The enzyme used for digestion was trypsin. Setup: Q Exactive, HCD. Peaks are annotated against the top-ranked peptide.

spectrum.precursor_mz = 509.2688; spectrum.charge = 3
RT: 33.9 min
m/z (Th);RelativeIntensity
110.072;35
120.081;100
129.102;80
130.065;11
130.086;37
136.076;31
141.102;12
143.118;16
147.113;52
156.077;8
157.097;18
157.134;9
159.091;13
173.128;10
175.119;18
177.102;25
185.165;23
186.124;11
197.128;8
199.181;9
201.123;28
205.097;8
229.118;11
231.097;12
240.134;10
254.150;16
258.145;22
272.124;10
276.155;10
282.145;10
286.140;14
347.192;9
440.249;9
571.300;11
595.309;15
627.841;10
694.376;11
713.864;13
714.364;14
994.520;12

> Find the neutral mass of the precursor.
Neutral mass: 1524.785 Da; formula: (m/z − 1.00728) × 3.

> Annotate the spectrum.
147.11 → y1
276.16 → y2
347.19 → y3
595.31 → y5
694.38 → y6
440.25 → y7²⁺
994.52 → y8
571.30 → y9²⁺
627.84 → y10²⁺
713.86 → y12²⁺
157.10 → b2
272.12 → b3
130.09 → y1-NH3
258.15 → y2-H2O
129.10 → a2
173.13 → int(VT-CO)
201.12 → int(VT)
229.12 → int(DL)
286.14 → int(GDL)
120.08 → F immonium
714.36 → y12²⁺ iso1

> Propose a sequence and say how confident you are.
{"VGDLFDK(+57.02)VTFAEK": "very likely, 90%"}

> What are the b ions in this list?
b2 and b3.